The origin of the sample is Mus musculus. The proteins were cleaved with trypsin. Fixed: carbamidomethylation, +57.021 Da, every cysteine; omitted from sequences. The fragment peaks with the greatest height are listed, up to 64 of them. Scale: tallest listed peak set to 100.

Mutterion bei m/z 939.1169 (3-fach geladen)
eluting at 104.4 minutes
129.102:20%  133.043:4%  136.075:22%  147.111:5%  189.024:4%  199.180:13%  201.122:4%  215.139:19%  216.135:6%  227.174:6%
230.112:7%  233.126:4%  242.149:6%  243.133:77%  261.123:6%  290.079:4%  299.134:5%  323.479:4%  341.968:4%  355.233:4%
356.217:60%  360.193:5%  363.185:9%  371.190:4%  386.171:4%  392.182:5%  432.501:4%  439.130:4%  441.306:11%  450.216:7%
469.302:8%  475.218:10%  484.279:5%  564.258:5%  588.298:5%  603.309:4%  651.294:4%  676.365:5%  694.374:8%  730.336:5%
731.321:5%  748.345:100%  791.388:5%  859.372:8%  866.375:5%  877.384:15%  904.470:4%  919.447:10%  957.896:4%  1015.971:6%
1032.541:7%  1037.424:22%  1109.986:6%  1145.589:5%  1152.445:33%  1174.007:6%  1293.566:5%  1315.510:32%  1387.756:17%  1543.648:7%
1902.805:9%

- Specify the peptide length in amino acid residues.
  24 amino acid residues.

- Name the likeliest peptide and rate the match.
  1) LELIQTSKPYVDIYDCEPSNSSEK (99%)

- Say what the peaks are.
  129.102	y1-H2O
133.043	Imm-C(cam)
136.075	Imm-Y
147.111	y1
199.180	internal LI-CO
215.139	a2
216.135	internal SK
227.174	internal LI
230.112	internal QT
233.126	internal PY-CO
242.149	internal IQ
243.133	b2
261.123	internal PY
290.079	internal CE
299.134	internal PSN
355.233	internal LIQ
356.217	b3
360.193	internal PYV
363.185	y3
392.182	internal DIY
439.130	internal YDC
441.306	a4
450.216	y4
469.302	b4
475.218	internal PYVD
484.279	internal ELIQ
564.258	y5
588.298	internal PYVDI
651.294	y6
694.374	b12++
730.336	y7-H2O
731.321	y7-NH3
748.345	y7
859.372	y8-H2O
877.384	y8
1015.971	y17++
1037.424	y9
1109.986	y19++
1152.445	y10
1174.007	y20++
1315.510	y11
1387.756	b12
1543.648	y13
1902.805	y16

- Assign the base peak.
  The peak at m/z 748.345 belongs to y7, i.e. the last 7 residues (PSNSSEK), charge 1+.